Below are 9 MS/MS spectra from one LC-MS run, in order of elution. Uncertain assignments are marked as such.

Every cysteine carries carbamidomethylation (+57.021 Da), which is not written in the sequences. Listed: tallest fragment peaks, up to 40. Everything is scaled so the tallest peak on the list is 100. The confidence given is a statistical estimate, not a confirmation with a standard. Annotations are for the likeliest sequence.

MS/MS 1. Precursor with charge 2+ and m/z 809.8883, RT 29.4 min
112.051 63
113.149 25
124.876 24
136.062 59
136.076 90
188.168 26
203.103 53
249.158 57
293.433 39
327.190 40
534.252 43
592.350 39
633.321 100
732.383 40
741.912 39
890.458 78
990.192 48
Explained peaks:
  633.321 y5
  890.458 y8
  203.103 a2
  534.252 y4
  732.383 y6
Rank 1: TEQQNQSAVVEETR
Probability: 0.90
Precursor mass error: +1.6 ppm
Share of listed intensity explained: 36%

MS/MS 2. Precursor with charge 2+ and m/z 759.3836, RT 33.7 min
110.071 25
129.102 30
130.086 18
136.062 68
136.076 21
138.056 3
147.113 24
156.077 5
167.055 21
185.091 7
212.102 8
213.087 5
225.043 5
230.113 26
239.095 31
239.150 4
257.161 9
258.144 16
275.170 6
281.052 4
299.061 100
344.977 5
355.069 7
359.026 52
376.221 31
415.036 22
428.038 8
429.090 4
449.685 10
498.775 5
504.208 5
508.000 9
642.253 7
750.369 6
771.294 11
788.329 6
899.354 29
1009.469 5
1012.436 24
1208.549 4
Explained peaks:
  376.221 y3
  129.102 y1-H2O
  899.354 b7-NH3
  230.113 b2
  110.071 immonium H
  1012.436 b8-NH3
  147.113 y1
  136.076 immonium Y
  130.086 y1-NH3
  258.144 y2-NH3
  771.294 b6-NH3
  449.685 b7-H2O^2
  257.161 y2-H2O
  212.102 b2-H2O
  642.253 b5-NH3
  750.369 precursor-H2O^2
  788.329 b6
  275.170 y2
  213.087 b2-NH3
  498.775 y8^2
  504.208 b4-H2O
Rank 1: QTYEHEQLITQK
Probability: 0.99
Precursor mass error: +0.3 ppm
Share of listed intensity explained: 47%

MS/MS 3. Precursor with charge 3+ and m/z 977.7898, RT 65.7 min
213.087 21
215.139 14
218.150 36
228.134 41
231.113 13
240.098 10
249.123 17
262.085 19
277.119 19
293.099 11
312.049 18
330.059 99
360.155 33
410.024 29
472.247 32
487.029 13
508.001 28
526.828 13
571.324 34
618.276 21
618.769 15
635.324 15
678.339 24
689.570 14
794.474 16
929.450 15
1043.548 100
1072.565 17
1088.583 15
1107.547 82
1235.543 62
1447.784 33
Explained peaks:
  1043.548 y10-CH4SO
  1107.547 y10
  1235.543 b10
  218.150 y2
  571.324 y6-CH4SO
  360.155 internal-PDF
  678.339 b5
  618.276 b10^2
  262.085 b2
  635.324 y6
Rank 1: NM(ox)FIRPSDEELAEFEPDFIVM(ox)NGAK
Probability: 0.90
Precursor mass error: +0.3 ppm
Share of listed intensity explained: 46%

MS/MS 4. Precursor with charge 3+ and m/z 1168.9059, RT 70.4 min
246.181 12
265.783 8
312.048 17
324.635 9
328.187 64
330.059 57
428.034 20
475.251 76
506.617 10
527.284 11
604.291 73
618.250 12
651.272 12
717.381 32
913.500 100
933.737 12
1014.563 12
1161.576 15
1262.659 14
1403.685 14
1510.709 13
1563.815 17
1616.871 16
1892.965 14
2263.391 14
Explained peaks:
  913.500 y9
  475.251 y5
  604.291 y6
  328.187 b3
  717.381 y7
  1161.576 y11
  1014.563 y10
  246.181 y2
Rank 1: LVDVAQDLVVTEDDCGTLEGITM(ox)TPVIEGGDVK
Probability: 0.90
Precursor mass error: +1.7 ppm
Share of listed intensity explained: 59%

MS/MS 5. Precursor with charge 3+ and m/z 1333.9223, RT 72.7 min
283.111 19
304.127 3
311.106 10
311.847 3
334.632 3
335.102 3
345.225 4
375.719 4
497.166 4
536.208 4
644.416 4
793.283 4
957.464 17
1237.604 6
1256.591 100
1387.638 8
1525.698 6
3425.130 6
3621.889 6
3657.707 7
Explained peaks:
  1256.591 y12
  283.111 a2
  957.464 y9
  311.106 b2
  1387.638 y13
  497.166 b4
  345.225 y3
  304.127 b3-CH4SO
Rank 1: M(ox)YGEAQENVYYYITTLNENYHMPAMPEGAEEGIR
Probability: 0.60

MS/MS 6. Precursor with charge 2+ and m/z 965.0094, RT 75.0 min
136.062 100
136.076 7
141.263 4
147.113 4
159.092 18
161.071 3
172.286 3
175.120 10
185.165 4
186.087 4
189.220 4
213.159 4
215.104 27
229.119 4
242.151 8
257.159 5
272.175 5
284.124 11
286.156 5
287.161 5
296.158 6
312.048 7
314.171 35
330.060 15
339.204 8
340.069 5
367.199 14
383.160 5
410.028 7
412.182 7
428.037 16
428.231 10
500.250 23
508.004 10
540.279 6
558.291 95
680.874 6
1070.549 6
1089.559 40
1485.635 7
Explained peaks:
  558.291 y5
  1089.559 y10
  314.171 b3
  215.104 b2
  500.250 b4
  159.092 immonium W
  284.124 internal-PGE
  428.231 internal-WLQ
  242.151 internal-LQ
  412.182 internal-PGEQ
  540.279 y5-H2O
  296.158 b3-H2O
  286.156 internal-VW
  257.159 y2-H2O
  147.113 y1
Rank 1: DVVWLQVPFSSLPGEQK
Probability: 0.90
Precursor mass error: -0.1 ppm
Share of listed intensity explained: 53%

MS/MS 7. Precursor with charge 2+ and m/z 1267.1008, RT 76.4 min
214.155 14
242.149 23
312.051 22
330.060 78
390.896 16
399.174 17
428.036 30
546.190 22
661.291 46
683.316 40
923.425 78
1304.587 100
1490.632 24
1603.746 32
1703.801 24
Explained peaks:
  1304.587 y11
  923.425 y8
  661.291 y6
  683.316 b6-NH3
  1603.746 y14
  1490.632 y13
  242.149 b2
  214.155 a2
Rank 1: QLLCQGMVLADAFYYVGENGER
Probability: 0.90
Precursor mass error: +3.7 ppm
Share of listed intensity explained: 63%

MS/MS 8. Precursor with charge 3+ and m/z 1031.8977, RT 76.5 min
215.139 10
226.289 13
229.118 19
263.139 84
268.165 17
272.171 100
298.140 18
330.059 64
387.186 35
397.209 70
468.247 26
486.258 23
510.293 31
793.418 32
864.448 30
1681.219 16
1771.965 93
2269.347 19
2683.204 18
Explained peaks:
  1771.965 y17
  397.209 y7^2
  387.186 b4
  793.418 y7
  510.293 internal-PVAEI
  864.448 y8
  468.247 b5-H2O
  486.258 b5
  229.118 b2
  298.140 b3-H2O
  268.165 internal-PVA
Rank 1: VESAVVEPVAEIVPEAVVAEVIAPHSEPVK
Probability: 0.60

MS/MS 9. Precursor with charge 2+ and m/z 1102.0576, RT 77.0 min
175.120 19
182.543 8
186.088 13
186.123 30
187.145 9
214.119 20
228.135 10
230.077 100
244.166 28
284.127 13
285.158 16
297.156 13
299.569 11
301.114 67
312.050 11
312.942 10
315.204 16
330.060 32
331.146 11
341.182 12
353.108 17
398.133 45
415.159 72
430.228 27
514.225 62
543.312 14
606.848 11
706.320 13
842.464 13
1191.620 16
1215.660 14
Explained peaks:
  230.077 b2
  415.159 b4
  301.114 b3
  514.225 b5
  398.133 b4-NH3
  186.123 internal-NV-CO
  244.166 y2
  430.228 y4
  214.119 internal-NV
  315.204 y3
  285.158 internal-ANV
  543.312 y5
  186.088 internal-NA
  284.127 internal-DAP
  331.146 internal-AVC
  228.135 internal-QV
Rank 1: DNANVTIDAVCFIQVIDAPK
Probability: 0.90
Precursor mass error: +0.7 ppm
Share of listed intensity explained: 72%

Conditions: The digesting enzyme was trypsin.